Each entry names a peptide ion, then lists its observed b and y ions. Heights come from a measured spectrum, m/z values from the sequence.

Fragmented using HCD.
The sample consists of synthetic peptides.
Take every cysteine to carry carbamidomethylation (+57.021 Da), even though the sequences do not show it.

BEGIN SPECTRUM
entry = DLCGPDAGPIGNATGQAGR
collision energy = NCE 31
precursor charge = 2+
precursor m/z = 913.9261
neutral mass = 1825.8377
#mz, height, assignment
1098.565, 100, y12
1041.544, 68, y11
831.407, 67, y9
691.345, 31, y15++
1169.602, 25, y13
719.855, 24, y16++
589.305, 21, y6
488.258, 20, y5
1438.703, 16, y16
660.342, 16, y7
232.140, 16, y2
303.178, 15, y3
774.385, 13, y8
729.287, 12, b7
1381.682, 12, y15
389.149, 11, b3
799.871, 11, y17++
229.118, 10, b2
786.309, 7, b8
521.275, 6, y11++
944.491, 6, y10
446.170, 5, b4
1284.629, 5, y14
431.236, 5, y4
549.786, 4, y12++
175.119, 3, y1
996.445, 3, b10
543.223, 1, b5
585.305, 1, y13++
658.250, 1, b6
END SPECTRUM

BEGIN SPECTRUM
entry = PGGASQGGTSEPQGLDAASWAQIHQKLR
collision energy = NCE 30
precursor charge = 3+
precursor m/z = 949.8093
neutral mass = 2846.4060
#mz, height, assignment
929.396, 100, b11
960.016, 96, y17++
681.415, 94, y5
283.140, 86, b4
993.595, 78, y8
1266.707, 68, y10
922.558, 64, y7
1179.675, 51, y9
544.357, 51, y4
212.103, 50, b3
794.500, 46, y6
175.119, 41, y1
1337.744, 37, y11
498.231, 33, b6
1175.599, 30, y22++
416.298, 29, y3
1523.808, 28, y13
1408.781, 26, y12
633.857, 26, y10++
370.172, 25, b5
288.203, 22, y2
590.341, 21, y9++
704.894, 21, y12++
1154.507, 19, b13
847.460, 18, y15++
497.301, 17, y8++
713.321, 17, b9
341.211, 16, y5++
155.081, 15, b2
1211.529, 15, b14
1283.144, 13, y24++
669.375, 13, y11++
762.408, 11, y13++
1693.913, 10, y15
800.353, 10, b10
1147.088, 10, y21++
1068.053, 9, y19++
1118.577, 8, y20++
1919.025, 8, y17
555.252, 7, b7
1324.613, 7, b15
1439.640, 7, b16
612.274, 6, b8
1375.684, 5, y27++
461.783, 5, y7++
397.753, 4, y6++
1026.449, 4, b12
1239.628, 4, y23++
1581.714, 4, b18
1636.892, 4, y14
END SPECTRUM

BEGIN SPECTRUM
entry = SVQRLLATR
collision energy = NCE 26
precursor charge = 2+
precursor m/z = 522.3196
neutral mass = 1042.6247
#mz, height, assignment
175.119, 100, y1
869.520, 89, b8
573.372, 53, y5
768.473, 44, b7
347.204, 31, y3
697.436, 31, b6
187.108, 27, b2
460.288, 23, y4
471.267, 22, b4
584.352, 8, b5
429.269, 7, y7++
276.167, 7, y2
END SPECTRUM

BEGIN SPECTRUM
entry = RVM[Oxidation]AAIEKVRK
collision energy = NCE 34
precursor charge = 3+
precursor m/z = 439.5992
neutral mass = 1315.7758
#mz, height, assignment
659.420, 100, y5
474.249, 81, b4
545.286, 73, b5
530.377, 54, y4
402.282, 49, y3
772.504, 30, y6
531.310, 20, y9++
403.212, 20, b3
202.110, 18, b3++
658.370, 16, b6
147.113, 12, y1
303.214, 11, y2
256.177, 11, b2
386.756, 9, y6++
273.147, 9, b5++
787.413, 7, b7
237.628, 7, b4++
330.214, 6, y5++
265.692, 5, y4++
END SPECTRUM

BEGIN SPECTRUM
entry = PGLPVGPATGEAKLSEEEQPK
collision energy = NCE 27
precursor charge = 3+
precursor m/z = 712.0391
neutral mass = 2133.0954
#mz, height, assignment
933.976, 100, y18++
268.166, 33, b3
155.081, 26, b2
835.915, 22, y16++
807.404, 8, y15++
885.449, 8, y17++
1019.029, 7, y20++
846.384, 6, y7
244.166, 6, y2
959.468, 5, y8
464.287, 4, b5
579.804, 3, y10++
521.308, 3, b6
990.518, 2, y19++
365.218, 2, b4
644.867, 2, b14++
501.267, 2, y4
372.224, 1, y3
1047.547, 1, b12
147.113, 1, y1
END SPECTRUM

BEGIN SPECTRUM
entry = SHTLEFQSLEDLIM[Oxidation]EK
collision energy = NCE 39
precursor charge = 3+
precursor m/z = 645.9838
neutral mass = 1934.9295
#mz, height, assignment
568.273, 100, b5
225.098, 73, b2
423.191, 67, y3
326.146, 45, b3
715.341, 37, b6
536.275, 33, y4
439.230, 24, b4
893.428, 24, y7
764.386, 20, y6
649.359, 19, y5
147.113, 14, y1
843.400, 12, b7
930.432, 10, b8
276.155, 10, y2
1093.545, 6, y9
522.261, 5, b9++
465.719, 3, b8++
1006.513, 2, y8
422.203, 2, b7++
END SPECTRUM

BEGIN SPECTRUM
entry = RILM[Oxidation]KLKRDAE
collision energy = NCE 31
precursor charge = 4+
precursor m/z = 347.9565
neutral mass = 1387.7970
#mz, height, assignment
270.192, 100, b2
383.277, 52, b3
430.253, 24, y7++
390.910, 22, b9+++
148.060, 22, y1
731.405, 20, y6
618.321, 16, y5
503.771, 13, y8++
366.206, 9, y6++
490.226, 6, y4
414.589, 6, b10+++
219.098, 5, y2
530.312, 5, b4
560.313, 2, y9++
658.407, 2, b5
859.500, 2, y7
585.861, 1, b9++
309.664, 1, y5++
386.249, 1, b6++
265.660, 1, b4++
END SPECTRUM

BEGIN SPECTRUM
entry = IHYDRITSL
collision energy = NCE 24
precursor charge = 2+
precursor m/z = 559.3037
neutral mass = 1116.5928
#mz, height, assignment
867.457, 100, y7
502.762, 87, y8++
251.150, 56, b2
493.756, 17, b8++
450.240, 13, b7++
704.394, 10, y6
414.214, 7, b3
219.134, 5, y2
899.473, 4, b7
798.426, 4, b6
1004.516, 3, y8
589.367, 2, y5
320.182, 2, y3
110.071, 2, imm H
986.505, 2, b8
529.241, 2, b4
399.716, 1, b6++
132.102, 1, y1
685.342, 1, b5
343.174, 1, b5++
END SPECTRUM

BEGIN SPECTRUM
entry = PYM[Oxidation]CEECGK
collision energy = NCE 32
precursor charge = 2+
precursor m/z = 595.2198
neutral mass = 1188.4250
#mz, height, assignment
929.316, 100, y7
261.123, 85, b2
782.281, 73, y6
1092.380, 59, y8
546.693, 56, y8++
364.165, 54, y3
204.134, 36, y2
408.159, 34, b3
147.113, 31, y1
493.208, 29, y4
622.250, 27, y5
465.162, 17, y7++
END SPECTRUM

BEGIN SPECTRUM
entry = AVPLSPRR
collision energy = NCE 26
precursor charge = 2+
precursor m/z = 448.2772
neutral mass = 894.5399
#mz, height, assignment
363.224, 100, y6++
725.442, 12, y6
171.113, 3, b2
515.305, 3, y4
175.119, 3, y1
428.273, 3, y3
412.759, 2, y7++
628.389, 2, y5
721.436, 1, b7
268.166, 1, b3
258.156, 1, y4++
END SPECTRUM

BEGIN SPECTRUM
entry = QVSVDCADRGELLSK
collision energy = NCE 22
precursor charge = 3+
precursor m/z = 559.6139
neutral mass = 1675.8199
#mz, height, assignment
632.304, 100, y11++
725.354, 78, y13++
574.790, 19, y10++
681.838, 17, y12++
228.134, 9, b2
494.775, 4, y9++
774.888, 4, y14++
234.145, 3, y2
459.256, 2, y8++
147.113, 2, y1
401.743, 2, y7++
529.262, 1, b5
460.313, 1, y4
646.377, 1, y6
347.229, 1, y3
665.806, 1, b12++
315.166, 1, b3
802.478, 1, y7
765.865, 1, b14++
722.348, 1, b13++
414.235, 1, b4
END SPECTRUM

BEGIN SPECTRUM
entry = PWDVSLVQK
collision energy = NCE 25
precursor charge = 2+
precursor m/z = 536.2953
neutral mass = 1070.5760
#mz, height, assignment
788.451, 100, y7
284.139, 68, b2
974.531, 43, y8
399.166, 27, b3
574.356, 19, y5
673.424, 19, y6
147.113, 17, y1
275.171, 15, y2
498.235, 15, b4
698.351, 13, b6
374.240, 8, y3
797.419, 7, b7
487.769, 6, y8++
925.478, 5, b8
487.324, 4, y4
585.267, 3, b5
244.166, 2, y4++
END SPECTRUM

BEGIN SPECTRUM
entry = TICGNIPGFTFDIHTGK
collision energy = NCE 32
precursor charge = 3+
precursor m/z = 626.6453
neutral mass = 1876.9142
#mz, height, assignment
1219.611, 100, y11
610.309, 55, y11++
215.139, 31, b2
918.468, 28, y8
817.420, 25, y7
442.241, 24, y4
670.352, 22, y6
1122.558, 17, y10
305.182, 16, y3
555.325, 15, y5
659.318, 11, b6
1065.536, 8, y9
147.113, 7, y1
459.738, 7, y8++
666.851, 6, y12++
813.392, 6, b8
375.170, 6, b3
409.214, 6, y7++
546.234, 5, b5
204.134, 5, y2
561.783, 3, y10++
960.461, 3, b9
END SPECTRUM